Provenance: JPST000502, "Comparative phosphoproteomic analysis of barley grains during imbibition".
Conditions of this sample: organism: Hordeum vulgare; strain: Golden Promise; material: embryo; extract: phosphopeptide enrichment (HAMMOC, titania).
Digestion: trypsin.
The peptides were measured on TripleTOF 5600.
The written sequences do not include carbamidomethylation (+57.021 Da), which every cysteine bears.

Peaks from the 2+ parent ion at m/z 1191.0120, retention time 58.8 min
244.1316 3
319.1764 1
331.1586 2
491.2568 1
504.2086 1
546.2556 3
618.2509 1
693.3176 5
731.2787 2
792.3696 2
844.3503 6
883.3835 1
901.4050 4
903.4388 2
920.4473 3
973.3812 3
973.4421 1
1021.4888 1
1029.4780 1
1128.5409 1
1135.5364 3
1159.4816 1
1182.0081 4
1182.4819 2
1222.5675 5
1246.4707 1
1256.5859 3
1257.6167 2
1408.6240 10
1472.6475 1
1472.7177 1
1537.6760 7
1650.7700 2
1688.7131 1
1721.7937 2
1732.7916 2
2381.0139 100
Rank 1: DSYFM(+15.99)AIEGESGGTGAVSDATGSR [99%]
Molecular formula: C97H149N27O41S | Intensity explained: 84% | Cleavages seen: 12 of 23 | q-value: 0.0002 | Observed mass: 2380.009 Da | Residues the ladder does not order: D1-M5, G9-E10, G15-A16, S18-D19, A20-T21, G22-R24
Fragment annotation:
m/z 2381.01: precursor
m/z 1408.62: y16
m/z 1537.68: y17
m/z 844.35: b7
m/z 1222.57: y14
m/z 693.32: y7
m/z 1182.01: precursor-18(2+)
m/z 973.38: b8
m/z 920.45: y10
m/z 1135.54: y13
m/z 1182.48: precursor-17(2+)
m/z 731.28: b6
m/z 792.37: y8
m/z 1650.77: y18
m/z 1721.79: y19
m/z 1159.48: b10
m/z 1021.49: y11
m/z 1688.71: b17
m/z 319.18: y3
m/z 491.26: y5
m/z 1246.47: b11